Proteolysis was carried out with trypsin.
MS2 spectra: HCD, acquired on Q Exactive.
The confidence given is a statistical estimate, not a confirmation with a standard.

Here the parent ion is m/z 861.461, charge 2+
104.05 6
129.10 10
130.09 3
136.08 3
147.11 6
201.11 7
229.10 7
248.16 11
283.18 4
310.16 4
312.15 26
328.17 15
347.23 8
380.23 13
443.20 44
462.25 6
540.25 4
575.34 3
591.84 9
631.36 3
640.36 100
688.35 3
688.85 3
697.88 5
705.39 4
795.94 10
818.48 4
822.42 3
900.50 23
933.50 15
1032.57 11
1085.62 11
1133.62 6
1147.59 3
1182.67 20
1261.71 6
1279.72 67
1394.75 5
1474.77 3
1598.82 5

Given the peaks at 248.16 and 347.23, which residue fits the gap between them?
Difference 99.07, in line with valine (V) (residue mass 99.07).

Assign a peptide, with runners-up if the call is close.
MPVDPPGKPEVIDVTK
P(correct): 0.99

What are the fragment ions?
640.36 [y12(2+)], 1279.72 [y12], 443.20 [b4], 312.15 [int(PVD)], 900.50 [y8], 1182.67 [y11], 328.17 [b3], 380.23 [int(PPGK)], 248.16 [y2], 1085.62 [y10], 795.94 [y15(2+)], 129.10 [y1-H2O], 591.84 [y11(2+)], 347.23 [y3], 229.10 [b2], 201.11 [a2], 147.11 [y1], 104.05 [imm M], 462.25 [y4], 1261.71 [y12-H2O], 1394.75 [y13], 697.88 [y13(2+)], 283.18 [int(PGK)], 540.25 [b5], 310.16 [b3-H2O], 688.85 [b13(2+) M+1], 822.42 [b8], 631.36 [y12-H2O(2+)], 1474.77 [b14], 688.35 [b13(2+)], 130.09 [y1-NH3], 575.34 [y5]

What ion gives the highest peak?
m/z: 640.36 | Ion: y12(2+) | Description: the last 12 residues (PPGKPEVIDVTK), charge 2+

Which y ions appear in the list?
y1, y2, y3, y4, y5, y8, y10, y11, y12, y13 and y15.

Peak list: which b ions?
b2, b3, b4, b5, b8, b13 and b14.

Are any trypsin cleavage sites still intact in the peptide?
Count: 0.